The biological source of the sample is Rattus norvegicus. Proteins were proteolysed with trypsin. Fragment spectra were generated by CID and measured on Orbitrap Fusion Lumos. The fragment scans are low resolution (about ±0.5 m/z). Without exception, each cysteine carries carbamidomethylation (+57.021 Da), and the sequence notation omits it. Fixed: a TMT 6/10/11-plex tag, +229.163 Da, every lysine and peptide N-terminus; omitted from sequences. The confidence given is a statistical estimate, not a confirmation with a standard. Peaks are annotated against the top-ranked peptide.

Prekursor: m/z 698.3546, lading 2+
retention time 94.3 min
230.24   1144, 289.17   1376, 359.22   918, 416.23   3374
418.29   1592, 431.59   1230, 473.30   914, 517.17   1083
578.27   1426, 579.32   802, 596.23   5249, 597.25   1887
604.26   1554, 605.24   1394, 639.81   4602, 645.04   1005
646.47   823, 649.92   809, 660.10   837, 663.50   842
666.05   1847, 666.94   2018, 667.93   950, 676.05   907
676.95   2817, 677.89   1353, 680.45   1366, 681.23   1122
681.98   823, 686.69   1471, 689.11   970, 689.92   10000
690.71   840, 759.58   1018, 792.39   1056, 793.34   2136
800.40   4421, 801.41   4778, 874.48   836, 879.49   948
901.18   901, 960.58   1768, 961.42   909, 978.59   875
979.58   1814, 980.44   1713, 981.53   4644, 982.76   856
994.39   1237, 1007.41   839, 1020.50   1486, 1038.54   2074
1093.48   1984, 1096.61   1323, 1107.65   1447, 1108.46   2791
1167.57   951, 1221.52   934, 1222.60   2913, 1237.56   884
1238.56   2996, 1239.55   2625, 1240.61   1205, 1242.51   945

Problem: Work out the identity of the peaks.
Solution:
289.17 y2
418.29 y3
517.17 y4
680.45 y5
416.23 b2
473.30 b3
879.49 b7
978.59 b8
1107.65 b9
1221.52 b10
960.58 b8-H2O
961.42 b8-H2O 13C

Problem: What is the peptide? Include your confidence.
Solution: ADGAATYVENR [very high, 99%]

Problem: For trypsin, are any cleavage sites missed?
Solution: No missed cleavages.